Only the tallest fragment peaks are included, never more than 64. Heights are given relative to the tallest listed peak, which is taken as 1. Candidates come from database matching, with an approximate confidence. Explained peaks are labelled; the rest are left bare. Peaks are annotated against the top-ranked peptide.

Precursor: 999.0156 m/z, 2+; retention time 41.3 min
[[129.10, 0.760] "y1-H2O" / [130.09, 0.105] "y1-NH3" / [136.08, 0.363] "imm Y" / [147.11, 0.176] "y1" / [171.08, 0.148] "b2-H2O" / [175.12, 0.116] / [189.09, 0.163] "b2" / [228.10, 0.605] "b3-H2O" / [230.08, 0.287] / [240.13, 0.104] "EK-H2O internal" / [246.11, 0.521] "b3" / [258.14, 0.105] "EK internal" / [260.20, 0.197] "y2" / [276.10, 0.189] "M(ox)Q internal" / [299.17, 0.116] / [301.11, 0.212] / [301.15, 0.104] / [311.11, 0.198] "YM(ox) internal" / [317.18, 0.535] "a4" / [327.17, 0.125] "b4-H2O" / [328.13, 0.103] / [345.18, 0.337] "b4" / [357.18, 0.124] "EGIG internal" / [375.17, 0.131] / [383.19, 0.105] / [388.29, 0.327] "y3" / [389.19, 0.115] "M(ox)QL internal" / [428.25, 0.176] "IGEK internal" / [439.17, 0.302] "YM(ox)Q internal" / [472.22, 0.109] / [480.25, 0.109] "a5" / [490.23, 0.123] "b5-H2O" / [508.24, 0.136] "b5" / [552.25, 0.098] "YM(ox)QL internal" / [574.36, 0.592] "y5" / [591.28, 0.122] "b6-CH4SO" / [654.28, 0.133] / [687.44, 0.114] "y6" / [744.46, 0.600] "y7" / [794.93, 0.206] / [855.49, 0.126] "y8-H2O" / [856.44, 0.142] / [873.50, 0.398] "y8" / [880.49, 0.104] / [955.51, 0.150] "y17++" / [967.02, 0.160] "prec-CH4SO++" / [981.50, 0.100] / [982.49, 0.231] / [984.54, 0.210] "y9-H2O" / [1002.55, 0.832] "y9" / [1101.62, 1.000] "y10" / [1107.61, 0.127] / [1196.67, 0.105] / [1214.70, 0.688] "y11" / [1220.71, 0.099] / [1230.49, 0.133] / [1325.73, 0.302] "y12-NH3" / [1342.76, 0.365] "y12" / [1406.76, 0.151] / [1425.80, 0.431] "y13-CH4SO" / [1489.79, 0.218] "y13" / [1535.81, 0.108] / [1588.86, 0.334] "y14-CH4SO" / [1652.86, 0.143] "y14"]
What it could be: {"STGVYM(ox)QLVEEGIGEKLK": "99%"}
PTMs: oxidation on M6; Formula: C87H145N21O30S; Mass error: -1.0 ppm; Matched intensity: 82%; Bond coverage: 16 of 17; Observed mass: 1996.017 Da

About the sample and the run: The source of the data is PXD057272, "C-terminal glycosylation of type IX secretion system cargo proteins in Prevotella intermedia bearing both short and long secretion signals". The origin of the sample is Prevotella intermedia ATCC 25611 = DSM 20706. Recorded for this sample: strain: ATCC 25611; medium: brain-heart infusion and tryptic soy broth with hemin, vitamin K and cysteine; time: 24 h growth. Protein cleavage by trypsin. The peptides were measured on Orbitrap Fusion Lumos.